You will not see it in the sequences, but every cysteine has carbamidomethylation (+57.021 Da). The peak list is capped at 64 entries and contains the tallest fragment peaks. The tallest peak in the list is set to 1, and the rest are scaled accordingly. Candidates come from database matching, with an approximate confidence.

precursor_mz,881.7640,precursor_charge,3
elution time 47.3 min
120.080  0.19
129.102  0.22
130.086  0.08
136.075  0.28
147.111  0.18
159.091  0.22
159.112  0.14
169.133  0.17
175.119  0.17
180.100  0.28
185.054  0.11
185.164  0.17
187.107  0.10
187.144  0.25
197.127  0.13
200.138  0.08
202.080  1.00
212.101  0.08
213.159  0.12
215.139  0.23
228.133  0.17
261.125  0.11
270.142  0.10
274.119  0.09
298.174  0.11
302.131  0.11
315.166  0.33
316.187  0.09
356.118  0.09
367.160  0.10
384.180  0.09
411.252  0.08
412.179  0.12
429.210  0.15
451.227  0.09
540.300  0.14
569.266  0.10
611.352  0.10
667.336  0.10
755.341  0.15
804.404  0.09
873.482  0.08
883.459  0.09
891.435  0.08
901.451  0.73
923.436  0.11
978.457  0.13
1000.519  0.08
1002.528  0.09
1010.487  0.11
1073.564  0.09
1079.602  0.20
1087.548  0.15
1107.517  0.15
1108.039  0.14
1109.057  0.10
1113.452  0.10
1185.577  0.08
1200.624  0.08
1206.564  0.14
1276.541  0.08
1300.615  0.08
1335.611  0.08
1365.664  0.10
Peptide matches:
1) SNLNPVWNEELM[+15.9949]LSVPHNYGSVK, 90%
Theoretical neutral mass: 2642.2799 Da; Precursor mass error: -3.7 ppm; Backbone bonds with an ion: 10 of 22; Stretches of unproven order: S1-N2, P5-M12, N18-V22
Annotated peaks:
- 202.08: b2
- 901.45: y8
- 315.17: b3
- 136.08: imm(Y)
- 159.09: imm(W)
- 129.10: y1-H2O
- 147.11: y1
- 228.13: NL internal
- 169.13: PV-CO internal
- 429.21: b4
- 1087.55: y10
- 1108.04: y19++
- 197.13: PV internal
- 412.18: b4-NH3
- 185.05: b2-NH3
- 261.13: LM[+15.9949] internal
- 667.34: y6
- 187.11: y4-NH3++
- 804.40: y7
- 316.19: y3-NH3
- 883.46: y8-H2O
- 451.23: y8++
- 130.09: y1-NH3
- 212.10: NP internal
- 1000.52: y9
- 1200.62: y11
- 200.14: NL-CO internal

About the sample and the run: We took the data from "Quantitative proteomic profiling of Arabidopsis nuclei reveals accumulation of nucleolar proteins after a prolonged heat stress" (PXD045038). The sample was prepared from Arabidopsis thaliana. The study asks how heat stress changes the nuclear proteome of Arabidopsis seedlings. Nuclei were isolated from 15-day-old Col-0 seedlings at 22 °C, after 37 °C for 4 h or 24 h, and after 24 h recovery at 22 °C, with three biological replicates each, and analysed by label-free quantification. Sample conditions: strain: Col-0; material: seedling nuclei; time: 15-day-old seedlings; medium: MS medium with 1% sucrose; extract: nuclear protein extract. The sample was digested using trypsin. Recorded on Q Exactive Plus.